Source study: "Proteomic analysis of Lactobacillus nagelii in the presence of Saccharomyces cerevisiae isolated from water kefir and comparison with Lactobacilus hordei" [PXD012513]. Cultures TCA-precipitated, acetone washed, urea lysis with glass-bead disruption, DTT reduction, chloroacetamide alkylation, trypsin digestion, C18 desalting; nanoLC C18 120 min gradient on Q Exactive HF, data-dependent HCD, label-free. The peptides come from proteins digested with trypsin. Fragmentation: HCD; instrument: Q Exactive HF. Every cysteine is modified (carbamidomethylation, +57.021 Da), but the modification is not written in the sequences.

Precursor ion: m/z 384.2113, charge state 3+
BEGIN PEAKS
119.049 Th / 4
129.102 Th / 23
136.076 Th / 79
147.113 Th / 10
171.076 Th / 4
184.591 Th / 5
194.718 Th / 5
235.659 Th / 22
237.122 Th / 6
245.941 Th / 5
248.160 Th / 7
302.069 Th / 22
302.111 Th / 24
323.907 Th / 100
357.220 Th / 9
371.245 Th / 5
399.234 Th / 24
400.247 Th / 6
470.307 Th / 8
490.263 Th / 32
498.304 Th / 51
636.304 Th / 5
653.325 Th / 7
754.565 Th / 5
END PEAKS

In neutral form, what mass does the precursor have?
Result 1149.612 Da; calc: (m/z − 1.00728) × 3.

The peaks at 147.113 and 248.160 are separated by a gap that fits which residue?
The two peaks differ by 101.047; this matches threonine (T), residue mass 101.048.

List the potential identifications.
IREVYNQTK
Match probability: 0.99
Could also be: none found

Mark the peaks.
{"147.113": "y1", "248.160": "y2", "490.263": "y4", "653.325": "y5", "399.234": "b3", "498.304": "b4", "129.102": "y1-H2O", "237.122": "y4-NH3^2", "636.304": "y5-NH3", "470.307": "a4", "136.076": "imm(Y)"}

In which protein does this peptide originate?
SSD domain-containing protein (BSQ49_09565, A0A3Q8CZ29, Liquorilactobacillus hordei), residues 606 to 614.

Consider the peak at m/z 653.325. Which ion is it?
The peak at m/z 653.325 is y5: the last 5 residues (YNQTK), charge 1+.

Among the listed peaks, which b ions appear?
b3 and b4.

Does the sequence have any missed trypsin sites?
The count is 1, after R2.